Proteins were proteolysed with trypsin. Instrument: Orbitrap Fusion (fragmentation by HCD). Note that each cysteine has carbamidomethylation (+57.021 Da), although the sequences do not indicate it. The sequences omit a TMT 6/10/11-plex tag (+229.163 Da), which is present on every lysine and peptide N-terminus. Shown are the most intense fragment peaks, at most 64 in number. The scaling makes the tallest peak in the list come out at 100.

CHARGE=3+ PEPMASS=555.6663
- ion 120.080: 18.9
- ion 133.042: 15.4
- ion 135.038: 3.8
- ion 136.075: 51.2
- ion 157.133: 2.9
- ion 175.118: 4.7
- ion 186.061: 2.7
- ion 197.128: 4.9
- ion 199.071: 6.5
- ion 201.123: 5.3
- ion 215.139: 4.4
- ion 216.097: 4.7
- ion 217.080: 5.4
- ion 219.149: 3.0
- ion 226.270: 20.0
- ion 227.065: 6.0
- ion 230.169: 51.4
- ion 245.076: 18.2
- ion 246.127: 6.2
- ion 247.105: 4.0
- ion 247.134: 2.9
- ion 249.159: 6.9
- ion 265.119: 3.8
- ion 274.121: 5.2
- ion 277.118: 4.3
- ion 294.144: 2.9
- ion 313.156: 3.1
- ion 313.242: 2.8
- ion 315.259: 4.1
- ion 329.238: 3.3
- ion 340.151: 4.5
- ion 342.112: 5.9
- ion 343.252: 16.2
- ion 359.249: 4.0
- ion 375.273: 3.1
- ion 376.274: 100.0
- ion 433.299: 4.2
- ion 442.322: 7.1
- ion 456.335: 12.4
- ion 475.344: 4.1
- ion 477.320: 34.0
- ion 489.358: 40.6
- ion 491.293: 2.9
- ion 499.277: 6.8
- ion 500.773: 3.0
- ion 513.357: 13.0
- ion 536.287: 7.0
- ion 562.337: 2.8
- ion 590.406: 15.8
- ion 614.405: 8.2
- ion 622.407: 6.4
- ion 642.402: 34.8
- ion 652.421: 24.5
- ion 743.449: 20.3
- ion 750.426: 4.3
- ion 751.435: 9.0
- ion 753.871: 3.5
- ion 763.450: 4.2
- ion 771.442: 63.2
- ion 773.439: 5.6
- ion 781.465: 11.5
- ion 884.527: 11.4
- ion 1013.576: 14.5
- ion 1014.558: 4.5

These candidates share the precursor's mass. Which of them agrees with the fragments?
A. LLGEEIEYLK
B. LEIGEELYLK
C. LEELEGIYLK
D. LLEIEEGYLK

Best fit: A
b and y ion matches: 11 for A, 7 for B, 5 for C and 6 for D.

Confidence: very strong
Matched peaks:
376.274  y1 +K
489.358  y2 +L
652.421  y3 +Y
781.465  y4 +E
343.252  b1 +L
456.335  b2 +L
513.357  b3 +G
642.402  b4 +E
771.442  b5 +E
884.527  b6 +I
1013.576  b7 +E
359.249  y1-NH3
763.450  y4-H2O
315.259  a1
614.405  a4
743.449  a5
136.075  imm. Y
230.169  intact tag